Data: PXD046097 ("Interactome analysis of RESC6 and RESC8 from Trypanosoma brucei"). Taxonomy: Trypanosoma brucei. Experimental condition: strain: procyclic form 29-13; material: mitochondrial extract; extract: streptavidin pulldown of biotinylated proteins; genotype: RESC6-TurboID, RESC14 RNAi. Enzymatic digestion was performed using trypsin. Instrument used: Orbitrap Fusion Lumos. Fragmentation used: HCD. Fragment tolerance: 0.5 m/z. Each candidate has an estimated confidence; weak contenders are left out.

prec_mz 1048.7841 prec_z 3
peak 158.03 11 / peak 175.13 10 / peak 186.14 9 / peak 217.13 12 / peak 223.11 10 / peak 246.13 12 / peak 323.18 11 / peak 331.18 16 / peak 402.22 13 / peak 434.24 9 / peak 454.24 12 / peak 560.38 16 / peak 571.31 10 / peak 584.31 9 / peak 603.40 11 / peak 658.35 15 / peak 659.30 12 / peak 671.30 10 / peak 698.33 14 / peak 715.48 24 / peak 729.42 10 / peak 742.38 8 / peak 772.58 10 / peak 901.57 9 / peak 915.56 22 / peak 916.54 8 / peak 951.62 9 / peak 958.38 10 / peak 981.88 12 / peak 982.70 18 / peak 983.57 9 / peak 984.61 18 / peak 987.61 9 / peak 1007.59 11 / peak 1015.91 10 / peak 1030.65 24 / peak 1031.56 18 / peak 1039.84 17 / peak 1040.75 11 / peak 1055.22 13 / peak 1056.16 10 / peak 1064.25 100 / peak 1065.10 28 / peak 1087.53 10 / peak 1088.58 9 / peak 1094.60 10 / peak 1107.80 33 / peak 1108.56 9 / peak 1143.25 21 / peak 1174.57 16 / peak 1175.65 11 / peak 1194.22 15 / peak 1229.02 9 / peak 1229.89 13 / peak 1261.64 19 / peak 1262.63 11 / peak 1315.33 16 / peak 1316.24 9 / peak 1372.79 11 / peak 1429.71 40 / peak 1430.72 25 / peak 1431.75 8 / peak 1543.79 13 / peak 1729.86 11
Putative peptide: SENANGDATASPGATAGENPASSGDWASHMQR, 99%
Chemical formula: C125H190N42O52S; Theoretical neutral mass: 3143.3235 Da; Explained intensity: 61%; Bond coverage: 23 of 31; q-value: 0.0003; From protein: Uncharacterized protein (30M24.380, Q586P5); Protein positions: 47-78
Peaks accounted for:
peak 158.03 11 <none> / peak 175.13 10 <y1> / peak 186.14 9 <none> / peak 217.13 12 <b2> / peak 223.11 10 <none> / peak 246.13 12 <none> / peak 323.18 11 <none> / peak 331.18 16 <b3> / peak 402.22 13 <b4> / peak 434.24 9 <y3> / peak 454.24 12 <none> / peak 560.38 16 <none> / peak 571.31 10 <y4> / peak 584.31 9 <none> / peak 603.40 11 <none> / peak 658.35 15 <y5> / peak 659.30 12 <none> / peak 671.30 10 <b7-NH3> / peak 698.33 14 <none> / peak 715.48 24 <y13++> / peak 729.42 10 <y6> / peak 742.38 8 <b8-NH3> / peak 772.58 10 <y14++> / peak 901.57 9 <none> / peak 915.56 22 <y7> / peak 916.54 8 <y7 M+1> / peak 951.62 9 <y18++> / peak 958.38 10 <none> / peak 981.88 12 <none> / peak 982.70 18 <none> / peak 983.57 9 <none> / peak 984.61 18 <none> / peak 987.61 9 <none> / peak 1007.59 11 <none> / peak 1015.91 10 <y20++> / peak 1030.65 24 <y8> / peak 1031.56 18 <y8 M+1> / peak 1039.84 17 <none> / peak 1040.75 11 <none> / peak 1055.22 13 <y21-H2O++> / peak 1056.16 10 <none> / peak 1064.25 100 <y21++> / peak 1065.10 28 <none> / peak 1087.53 10 <y9> / peak 1088.58 9 <none> / peak 1094.60 10 <none> / peak 1107.80 33 <y22++> / peak 1108.56 9 <none> / peak 1143.25 21 <y23++> / peak 1174.57 16 <y10> / peak 1175.65 11 <y10 M+1> / peak 1194.22 15 <none> / peak 1229.02 9 <y25++> / peak 1229.89 13 <none> / peak 1261.64 19 <y11> / peak 1262.63 11 <y11 M+1> / peak 1315.33 16 <y27++> / peak 1316.24 9 <none> / peak 1372.79 11 <none> / peak 1429.71 40 <y13> / peak 1430.72 25 <y13 M+1> / peak 1431.75 8 <none> / peak 1543.79 13 <y14> / peak 1729.86 11 <y16>